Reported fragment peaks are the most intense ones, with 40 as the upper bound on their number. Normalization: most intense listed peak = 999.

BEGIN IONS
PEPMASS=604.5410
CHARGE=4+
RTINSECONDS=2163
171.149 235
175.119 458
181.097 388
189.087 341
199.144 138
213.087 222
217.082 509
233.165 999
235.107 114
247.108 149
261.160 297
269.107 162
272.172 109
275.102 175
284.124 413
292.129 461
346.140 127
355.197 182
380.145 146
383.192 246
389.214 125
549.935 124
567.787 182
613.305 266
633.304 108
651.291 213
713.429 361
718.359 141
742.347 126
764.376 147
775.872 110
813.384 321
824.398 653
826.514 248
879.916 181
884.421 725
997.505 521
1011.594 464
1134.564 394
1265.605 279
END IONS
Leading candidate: IFSEYQPDAVMHLAAESHVDR - 99%
Calculated monoisotopic mass: 2414.1325 Da
Bond coverage: 13 of 20
Source protein: dTDP-glucose 4,6-dehydratase (rmlB, B6EPD7)
Fragment matches:
* 175.119 = y1
* 189.087 = int. SE-CO
* 213.087 = int. PD
* 217.082 = int. SE
* 233.165 = a2
* 235.107 = int. FS
* 261.160 = b2
* 269.107 = int. MH
* 284.124 = int. PDA
* 292.129 = int. YQ
* 380.145 = int. SEY
* 383.192 = int. PDAV
* 389.214 = y3
* 549.935 = y15+++
* 567.787 = y10++
* 613.305 = y5
* 633.304 = y11++
* 651.291 = int. PDAVMH
* 718.359 = y13++
* 742.347 = y6
* 775.872 = y14++
* 813.384 = y7
* 824.398 = y15++
* 879.916 = y16-NH3++
* 884.421 = y8
* 997.505 = y9
* 1134.564 = y10
* 1265.605 = y11

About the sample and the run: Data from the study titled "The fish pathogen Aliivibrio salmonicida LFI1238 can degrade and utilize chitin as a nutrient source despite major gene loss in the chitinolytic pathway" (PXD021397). This sample is of Aliivibrio salmonicida LFI1238 origin. Sample details: strain: LFI1238; medium: minimal medium with 1% beta-chitin as sole carbon source; time: mid-exponential phase. Protease used: trypsin. How were the spectra acquired? On Q Exactive, using HCD.